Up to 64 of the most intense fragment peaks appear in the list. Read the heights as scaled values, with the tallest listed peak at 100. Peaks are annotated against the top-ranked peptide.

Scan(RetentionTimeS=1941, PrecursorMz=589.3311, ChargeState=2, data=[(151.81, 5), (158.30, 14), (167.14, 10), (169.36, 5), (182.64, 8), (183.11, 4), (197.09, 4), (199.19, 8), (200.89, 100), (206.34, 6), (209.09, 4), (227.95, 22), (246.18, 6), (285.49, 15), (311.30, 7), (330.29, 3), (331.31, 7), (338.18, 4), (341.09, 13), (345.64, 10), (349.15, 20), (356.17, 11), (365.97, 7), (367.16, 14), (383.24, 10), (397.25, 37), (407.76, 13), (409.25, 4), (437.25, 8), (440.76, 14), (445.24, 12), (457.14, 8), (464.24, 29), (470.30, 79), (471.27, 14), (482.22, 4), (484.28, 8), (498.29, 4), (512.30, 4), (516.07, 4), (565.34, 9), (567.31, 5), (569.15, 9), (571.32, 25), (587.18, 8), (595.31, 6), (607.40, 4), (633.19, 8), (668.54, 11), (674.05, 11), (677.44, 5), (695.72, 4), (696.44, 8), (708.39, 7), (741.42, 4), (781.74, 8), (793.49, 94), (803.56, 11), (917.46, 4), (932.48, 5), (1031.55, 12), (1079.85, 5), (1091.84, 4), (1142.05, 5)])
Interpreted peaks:
246.18  y2
383.24  y3
696.44  y6
793.49  y7
397.25  y7^2
440.76  y8^2
484.28  y9^2
482.22  b5
595.31  b6
708.39  b7
932.48  b9
1031.55  b10
565.34  y5-18
367.16  b4-18
183.11  a2
567.31  a6
338.18  internal LSH
437.25  internal LSHV
Candidates, best first:
- [-17.0265]-QVSSPLLSHVK - 99%
Modifications: cyclisation to pyroglutamate on the N-terminus | Calculated mass: 1176.6503 Da | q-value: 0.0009 | Residues whose order the peaks leave open: Q1-V2

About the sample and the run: Sample from Bombyx mori. The protein sample was treated with trypsin for digestion. The instrument in this experiment was LTQ Orbitrap.